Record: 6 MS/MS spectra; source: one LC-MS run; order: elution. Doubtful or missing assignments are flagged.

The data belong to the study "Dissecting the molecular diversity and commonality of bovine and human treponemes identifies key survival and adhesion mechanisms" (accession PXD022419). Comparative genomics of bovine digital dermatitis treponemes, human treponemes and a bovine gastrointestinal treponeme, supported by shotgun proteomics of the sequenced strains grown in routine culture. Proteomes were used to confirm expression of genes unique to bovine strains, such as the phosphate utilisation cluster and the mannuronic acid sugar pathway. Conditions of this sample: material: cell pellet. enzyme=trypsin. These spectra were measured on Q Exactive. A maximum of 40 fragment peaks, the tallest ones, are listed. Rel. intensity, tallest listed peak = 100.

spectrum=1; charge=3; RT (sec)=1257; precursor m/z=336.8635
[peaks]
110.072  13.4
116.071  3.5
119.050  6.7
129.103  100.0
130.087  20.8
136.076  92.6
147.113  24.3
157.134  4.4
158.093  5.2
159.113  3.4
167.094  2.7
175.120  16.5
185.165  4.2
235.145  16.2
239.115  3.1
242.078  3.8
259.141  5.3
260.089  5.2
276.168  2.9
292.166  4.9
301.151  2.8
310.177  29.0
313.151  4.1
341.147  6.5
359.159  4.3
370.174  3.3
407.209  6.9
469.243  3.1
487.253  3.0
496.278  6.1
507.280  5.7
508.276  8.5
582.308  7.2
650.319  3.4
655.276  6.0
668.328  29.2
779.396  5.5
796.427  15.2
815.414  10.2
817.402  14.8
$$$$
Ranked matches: {"VLKGDSVYK": 0.99}
Assignments:
129.103 → y1-H2O
130.087 → y1-NH3
136.076 → immonium Y
147.113 → y1
185.165 → a2
242.078 → internal-GDS-H2O
260.089 → internal-GDS
292.166 → y2-H2O
301.151 → internal-KGD
310.177 → y2
359.159 → internal-GDSV
496.278 → y4
650.319 → y6-H2O
668.328 → y6
779.396 → y7-NH3
796.427 → y7

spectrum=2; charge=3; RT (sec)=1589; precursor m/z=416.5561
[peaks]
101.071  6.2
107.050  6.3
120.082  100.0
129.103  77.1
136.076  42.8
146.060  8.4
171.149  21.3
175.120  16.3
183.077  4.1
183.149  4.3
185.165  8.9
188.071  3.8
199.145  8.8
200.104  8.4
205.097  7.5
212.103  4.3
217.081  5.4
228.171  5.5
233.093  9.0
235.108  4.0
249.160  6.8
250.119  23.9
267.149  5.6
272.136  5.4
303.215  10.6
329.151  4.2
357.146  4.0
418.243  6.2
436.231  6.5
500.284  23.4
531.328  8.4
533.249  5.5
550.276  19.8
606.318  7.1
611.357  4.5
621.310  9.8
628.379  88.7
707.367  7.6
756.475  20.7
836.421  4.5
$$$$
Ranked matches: {"VVAQQTANFNR": 0.99}
Assignments:
101.071 → immonium Q
120.082 → immonium F
171.149 → a2
175.120 → y1
199.145 → b2
272.136 → y2-NH3
436.231 → y3
533.249 → y4-NH3
550.276 → y4
621.310 → y5
Likely interfering peptide: NYIVKPLDRK (3+), giving y2 303.215, y3 418.243, y4 531.328, y5 628.379, y6 756.475

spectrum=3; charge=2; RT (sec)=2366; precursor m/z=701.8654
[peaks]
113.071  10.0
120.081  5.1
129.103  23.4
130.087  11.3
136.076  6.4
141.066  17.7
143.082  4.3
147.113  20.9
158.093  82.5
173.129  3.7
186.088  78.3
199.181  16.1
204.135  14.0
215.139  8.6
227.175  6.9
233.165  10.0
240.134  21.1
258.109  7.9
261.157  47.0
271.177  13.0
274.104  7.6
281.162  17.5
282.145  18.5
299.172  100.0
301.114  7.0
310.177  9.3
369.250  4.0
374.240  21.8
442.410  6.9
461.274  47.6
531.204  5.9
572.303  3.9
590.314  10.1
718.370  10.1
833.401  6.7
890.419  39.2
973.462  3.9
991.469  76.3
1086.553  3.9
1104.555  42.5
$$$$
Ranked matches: {"NALLTGDQESLGGK": 0.99}
Assignments:
129.103 → y1-H2O
130.087 → y1-NH3
147.113 → y1
158.093 → a2
186.088 → b2
199.181 → internal-LL-CO
204.135 → y2
215.139 → internal-LT
227.175 → internal-LL
258.109 → internal-QE
261.157 → y3
271.177 → a3
274.104 → internal-TGD
281.162 → b3-H2O
282.145 → b3-NH3
299.172 → b3
301.114 → internal-GDQ
374.240 → y4
461.274 → y5
572.303 → y6-H2O
590.314 → y6
718.370 → y7
833.401 → y8
890.419 → y9
973.462 → y10-H2O
991.469 → y10
1086.553 → y11-H2O
1104.555 → y11

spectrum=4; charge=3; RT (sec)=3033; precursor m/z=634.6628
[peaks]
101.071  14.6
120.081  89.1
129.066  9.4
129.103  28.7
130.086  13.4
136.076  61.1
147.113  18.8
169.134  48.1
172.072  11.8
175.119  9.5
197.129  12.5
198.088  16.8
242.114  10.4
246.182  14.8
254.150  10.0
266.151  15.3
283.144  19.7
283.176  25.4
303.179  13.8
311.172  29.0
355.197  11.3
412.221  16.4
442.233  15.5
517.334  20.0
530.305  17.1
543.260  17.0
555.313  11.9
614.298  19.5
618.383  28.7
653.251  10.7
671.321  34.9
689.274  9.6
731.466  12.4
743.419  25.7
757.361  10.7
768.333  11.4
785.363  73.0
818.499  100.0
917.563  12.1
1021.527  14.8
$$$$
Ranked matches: {"FYGATDIISYKNGPIDK": 0.60}
Assignments:
120.081 → immonium F
129.103 → y1-H2O
130.086 → y1-NH3
136.076 → immonium Y
147.113 → y1
283.144 → a2
1021.527 → y9

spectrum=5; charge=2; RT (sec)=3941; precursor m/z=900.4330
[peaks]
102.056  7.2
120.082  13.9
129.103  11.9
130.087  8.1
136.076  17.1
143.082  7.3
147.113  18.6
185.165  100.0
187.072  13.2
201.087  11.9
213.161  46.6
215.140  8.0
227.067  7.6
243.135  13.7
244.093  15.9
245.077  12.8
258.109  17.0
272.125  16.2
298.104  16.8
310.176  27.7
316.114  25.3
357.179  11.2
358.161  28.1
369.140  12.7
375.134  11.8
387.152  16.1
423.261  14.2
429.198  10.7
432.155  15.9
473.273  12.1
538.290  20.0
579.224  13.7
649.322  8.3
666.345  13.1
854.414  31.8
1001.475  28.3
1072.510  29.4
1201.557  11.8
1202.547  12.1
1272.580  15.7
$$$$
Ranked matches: {"VLEDAAEAFGMQDLYK": 0.99}
Assignments:
102.056 → immonium E
120.082 → immonium F
129.103 → y1-H2O
130.087 → y1-NH3
136.076 → immonium Y
143.082 → internal-AA
147.113 → y1
185.165 → a2
187.072 → internal-DA
201.087 → internal-AE
213.161 → b2
215.140 → internal-LE-CO
227.067 → internal-ED-H2O
243.135 → internal-LE
244.093 → internal-QD
245.077 → internal-ED
258.109 → internal-DAA
272.125 → internal-AAE
298.104 → internal-EDA-H2O
310.176 → y2
316.114 → internal-EDA
357.179 → internal-QDL
358.161 → internal-LED
375.134 → internal-MQD
387.152 → internal-EDAA
423.261 → y3
429.198 → internal-LEDA
432.155 → internal-GMQD
538.290 → y4
649.322 → y5-NH3
666.345 → y5
854.414 → y7
1001.475 → y8
1072.510 → y9
1201.557 → y10
1272.580 → y11

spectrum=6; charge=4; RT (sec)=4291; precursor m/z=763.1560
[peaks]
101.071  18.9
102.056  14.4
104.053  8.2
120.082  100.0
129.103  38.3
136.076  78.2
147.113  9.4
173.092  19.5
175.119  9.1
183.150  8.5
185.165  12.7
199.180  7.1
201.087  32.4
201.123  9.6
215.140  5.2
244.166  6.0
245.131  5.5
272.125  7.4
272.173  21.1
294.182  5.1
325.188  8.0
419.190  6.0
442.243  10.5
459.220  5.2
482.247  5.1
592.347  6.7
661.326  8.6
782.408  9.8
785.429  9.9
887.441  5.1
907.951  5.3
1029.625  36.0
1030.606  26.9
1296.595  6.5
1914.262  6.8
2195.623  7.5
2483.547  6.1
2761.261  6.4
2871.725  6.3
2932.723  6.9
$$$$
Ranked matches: {"AEAPLTQAYFGVDLSDQTLPINLGYKPK": 0.90}
Assignments:
101.071 → immonium Q
102.056 → immonium E
120.082 → immonium F
129.103 → y1-H2O
136.076 → immonium Y
147.113 → y1
173.092 → a2
201.087 → b2
201.123 → internal-LS
215.140 → internal-LT
244.166 → y2
272.125 → b3
325.188 → internal-PIN
419.190 → internal-FGVD
592.347 → y5
782.408 → b8